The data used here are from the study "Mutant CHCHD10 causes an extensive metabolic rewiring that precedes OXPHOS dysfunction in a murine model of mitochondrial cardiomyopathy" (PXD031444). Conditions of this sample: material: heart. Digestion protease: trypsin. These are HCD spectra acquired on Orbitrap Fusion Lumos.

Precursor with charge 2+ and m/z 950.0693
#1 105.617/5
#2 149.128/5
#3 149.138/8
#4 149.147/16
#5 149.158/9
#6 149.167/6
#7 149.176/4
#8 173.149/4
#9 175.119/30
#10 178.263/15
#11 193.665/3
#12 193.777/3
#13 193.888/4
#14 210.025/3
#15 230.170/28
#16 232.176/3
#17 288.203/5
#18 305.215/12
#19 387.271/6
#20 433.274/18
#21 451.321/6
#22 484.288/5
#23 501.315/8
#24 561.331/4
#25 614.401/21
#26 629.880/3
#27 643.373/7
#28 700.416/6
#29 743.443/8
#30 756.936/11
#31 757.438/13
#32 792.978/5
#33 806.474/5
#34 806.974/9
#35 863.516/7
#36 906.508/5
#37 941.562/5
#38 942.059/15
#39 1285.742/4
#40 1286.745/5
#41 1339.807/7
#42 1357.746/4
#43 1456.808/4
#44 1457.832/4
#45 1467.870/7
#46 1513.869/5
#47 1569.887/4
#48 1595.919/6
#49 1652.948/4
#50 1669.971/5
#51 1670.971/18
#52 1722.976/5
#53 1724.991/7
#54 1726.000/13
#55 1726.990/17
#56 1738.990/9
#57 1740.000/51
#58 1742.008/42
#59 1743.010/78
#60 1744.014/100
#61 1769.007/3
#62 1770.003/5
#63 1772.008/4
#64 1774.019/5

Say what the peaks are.
y1 (175.119) | y2 (288.203) | intact tag (305.215) | y3 (387.271) | b1 (433.274) | y4-NH3 (484.288) | y4 (501.315) | b2 (561.331) | y5 (614.401) | b5++ (643.373) | y6 (743.443) | b7++ (756.936) | b7++ M+1 (757.438) | b8++ (806.474) | b8++ M+1 (806.974) | y7 (906.508) | precursor-NH3++ (941.562) | b5 (1285.742) | b5 M+1 (1286.745)

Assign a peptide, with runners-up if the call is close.
(+304.21)-QQK(+304.21)YEINVLR
Match confidence: 99%

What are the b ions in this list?
b1, b2, b5, b7 and b8.